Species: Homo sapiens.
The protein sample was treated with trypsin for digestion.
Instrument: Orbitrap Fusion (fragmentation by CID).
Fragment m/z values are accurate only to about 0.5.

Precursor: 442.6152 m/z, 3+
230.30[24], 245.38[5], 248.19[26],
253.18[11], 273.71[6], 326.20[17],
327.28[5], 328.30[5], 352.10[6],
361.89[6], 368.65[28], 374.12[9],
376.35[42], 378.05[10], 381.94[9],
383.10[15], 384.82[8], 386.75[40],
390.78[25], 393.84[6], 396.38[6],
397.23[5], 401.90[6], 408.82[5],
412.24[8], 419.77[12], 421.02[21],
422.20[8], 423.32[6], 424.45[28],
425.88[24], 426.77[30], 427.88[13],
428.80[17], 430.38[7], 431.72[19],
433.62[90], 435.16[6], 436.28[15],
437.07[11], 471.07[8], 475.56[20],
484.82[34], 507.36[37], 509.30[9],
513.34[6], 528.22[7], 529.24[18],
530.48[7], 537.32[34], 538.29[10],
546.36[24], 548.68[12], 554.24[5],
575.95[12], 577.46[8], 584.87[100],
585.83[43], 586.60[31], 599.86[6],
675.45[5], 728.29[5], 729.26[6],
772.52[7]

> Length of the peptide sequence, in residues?
Residue count: 7.

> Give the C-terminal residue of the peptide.
That is lysine (K).

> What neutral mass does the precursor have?
The m/z less the proton mass (1.00728), all multiplied by 3, is 1324.824 Da.

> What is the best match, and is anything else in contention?
[+229.1629]-RPAPEK[+42.0106]K[+229.1629] (almost certain)

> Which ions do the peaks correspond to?
y1 (376.35) | y4++ (386.75) | b5++ (390.78) | y2 (546.36) | b4++ (326.20) | b5-H2O++ (381.94) | y6++ (471.07) | y4 (772.52) | y3 (675.45)

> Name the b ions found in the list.
b4 and b5.

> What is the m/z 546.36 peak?
The ion observed at m/z 546.36 is y2. It represents the last 2 residues (KK), charge 1+.

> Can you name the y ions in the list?
y1, y2, y3, y4 and y6.